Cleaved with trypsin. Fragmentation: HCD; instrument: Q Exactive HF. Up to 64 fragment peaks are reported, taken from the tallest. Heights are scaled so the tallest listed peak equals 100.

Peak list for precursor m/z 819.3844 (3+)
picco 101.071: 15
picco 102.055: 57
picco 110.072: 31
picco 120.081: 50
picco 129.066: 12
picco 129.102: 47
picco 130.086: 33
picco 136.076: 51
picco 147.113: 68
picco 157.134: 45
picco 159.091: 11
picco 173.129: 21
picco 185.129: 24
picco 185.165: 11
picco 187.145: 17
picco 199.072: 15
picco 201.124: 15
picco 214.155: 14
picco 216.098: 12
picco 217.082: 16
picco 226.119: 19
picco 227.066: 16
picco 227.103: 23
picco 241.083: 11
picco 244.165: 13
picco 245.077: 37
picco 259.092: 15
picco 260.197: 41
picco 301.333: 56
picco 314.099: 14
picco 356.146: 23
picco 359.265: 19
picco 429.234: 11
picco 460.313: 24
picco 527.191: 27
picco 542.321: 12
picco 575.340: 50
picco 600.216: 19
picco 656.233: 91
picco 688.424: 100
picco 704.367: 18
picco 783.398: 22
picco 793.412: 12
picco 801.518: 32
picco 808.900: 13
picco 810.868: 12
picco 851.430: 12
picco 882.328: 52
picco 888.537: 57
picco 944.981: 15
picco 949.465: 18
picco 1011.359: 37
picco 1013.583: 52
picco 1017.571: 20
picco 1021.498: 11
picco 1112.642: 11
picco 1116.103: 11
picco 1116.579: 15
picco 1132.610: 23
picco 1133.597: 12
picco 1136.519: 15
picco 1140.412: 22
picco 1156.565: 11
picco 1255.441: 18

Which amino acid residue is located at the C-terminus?
That is lysine (K).

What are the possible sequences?
AIPPGCGDEPEEEDESILDTVIK [99%]

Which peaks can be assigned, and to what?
{"y1": 147.113, "y2": 260.197, "y3": 359.265, "y4": 460.313, "y5": 575.340, "y6": 688.424, "y8": 888.537, "y10": 1132.610, "y14++": 808.900, "y21++": 1136.519, "b2": 185.129, "y1-H2O": 129.102, "y1-NH3": 130.086, "a2": 157.134, "int. EPE": 356.146, "int. SILD": 429.234, "int. PPGCGD": 527.191, "int. PEEED": 600.216, "immonium E": 102.055}

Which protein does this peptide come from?
Complexin-1 (Cplx1, P63040), residues 100 to 122.

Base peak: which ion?
That's y6 at m/z 688.424, in other words the last 6 residues (LDTVIK), charge 1+.